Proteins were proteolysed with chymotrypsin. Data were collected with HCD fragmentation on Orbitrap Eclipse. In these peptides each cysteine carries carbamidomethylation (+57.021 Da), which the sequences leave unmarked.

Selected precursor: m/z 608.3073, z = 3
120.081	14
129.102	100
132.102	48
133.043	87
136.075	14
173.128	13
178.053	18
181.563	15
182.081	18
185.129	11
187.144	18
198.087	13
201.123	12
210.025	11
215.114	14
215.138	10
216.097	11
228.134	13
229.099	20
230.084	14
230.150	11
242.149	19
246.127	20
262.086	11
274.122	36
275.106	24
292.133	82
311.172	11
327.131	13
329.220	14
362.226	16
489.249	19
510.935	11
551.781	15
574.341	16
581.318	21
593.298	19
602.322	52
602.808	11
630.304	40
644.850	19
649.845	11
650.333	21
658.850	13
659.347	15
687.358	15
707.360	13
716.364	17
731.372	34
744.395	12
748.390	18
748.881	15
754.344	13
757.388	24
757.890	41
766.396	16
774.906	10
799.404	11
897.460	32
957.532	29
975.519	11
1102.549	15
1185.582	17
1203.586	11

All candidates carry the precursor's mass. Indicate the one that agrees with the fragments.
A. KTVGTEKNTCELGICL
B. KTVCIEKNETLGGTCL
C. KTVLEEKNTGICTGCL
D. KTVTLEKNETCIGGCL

B, that is, KTVCIEKNETLGGTCL. Ion matches (b and y): 5 for A, 13 for B, 6 for C and 5 for D.

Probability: 99%
Peak labels: y1 132.102, C(cam) immonium 133.043, internal GGT-H2O 198.087, internal GGT 216.097, internal LGG 228.134, b2 230.150, y2-H2O 274.122, y2 292.133, b3 329.220, b4 489.249, b9++ 551.781, a5 574.341, b10-H2O++ 593.298, b5 602.322, b11-H2O++ 649.845, b11-NH3++ 650.333, b11++ 658.850, b11++ isotope 659.347, b12++ 687.358, b13-NH3++ 707.360, b6 731.372, b14-H2O++ 757.388, b14-NH3++ 757.890, b14++ 766.396, b9 1102.549, b10-H2O 1185.582, b10 1203.586